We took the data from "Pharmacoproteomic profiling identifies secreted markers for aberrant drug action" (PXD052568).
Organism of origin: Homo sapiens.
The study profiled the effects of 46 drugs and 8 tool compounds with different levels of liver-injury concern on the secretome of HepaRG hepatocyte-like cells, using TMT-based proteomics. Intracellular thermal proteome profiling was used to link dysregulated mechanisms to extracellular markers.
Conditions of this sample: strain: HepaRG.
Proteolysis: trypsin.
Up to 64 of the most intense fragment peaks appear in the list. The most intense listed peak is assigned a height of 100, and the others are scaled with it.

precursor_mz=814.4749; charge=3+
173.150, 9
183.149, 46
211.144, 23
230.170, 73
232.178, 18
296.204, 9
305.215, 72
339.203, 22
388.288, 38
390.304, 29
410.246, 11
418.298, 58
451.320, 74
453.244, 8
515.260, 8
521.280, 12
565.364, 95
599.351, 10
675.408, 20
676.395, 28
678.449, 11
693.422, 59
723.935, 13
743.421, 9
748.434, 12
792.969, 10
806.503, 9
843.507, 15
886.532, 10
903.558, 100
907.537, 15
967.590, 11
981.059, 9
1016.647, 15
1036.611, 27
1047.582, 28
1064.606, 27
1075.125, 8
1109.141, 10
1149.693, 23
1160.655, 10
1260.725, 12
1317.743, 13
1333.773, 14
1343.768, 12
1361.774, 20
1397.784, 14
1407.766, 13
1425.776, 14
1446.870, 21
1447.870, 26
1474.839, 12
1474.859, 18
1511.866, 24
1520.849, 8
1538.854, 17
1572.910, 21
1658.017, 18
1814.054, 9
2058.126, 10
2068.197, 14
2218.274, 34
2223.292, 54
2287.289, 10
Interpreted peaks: 451.320: y1, 693.422: y3, 806.503: y4, 903.558: y5, 1016.647: y6, 418.298: b1, 565.364: b2, 678.449: b3, 1064.606: b6, 1425.776: b9, 1538.854: b10, 675.408: y3-H2O, 676.395: y3-NH3, 886.532: y5-NH3, 1474.839: y10-H2O, 1047.582: b6-NH3, 1160.655: b7-NH3, 1260.725: b8-CH4SO, 1361.774: b9-CH4SO, 1407.766: b9-H2O, 1474.859: b10-CH4SO, 1520.849: b10-H2O, 390.304: a1, 1036.611: a6, 1397.784: a9, 183.149: int. LP-CO, 211.144: int. LP, 339.203: int. PIQ, 453.244: int. PIQN, 305.215: tag ion
Candidate peptides:
  [TMTpro]-LFLDRDLM[Oxidation]TLPIQNK[TMTpro] | very strong
Chemical formula: C98[13C]14H187N23[15N]4O30S | Precursor mass error: +0.8 ppm | Share of listed intensity explained: 60% | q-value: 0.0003 | Protein match: Ferrochelatase, mitochondrial (FECH, P22830) | Taxon: Homo sapiens | Residues whose order the peaks leave open: D4-D6, L7-T9, Q13-N14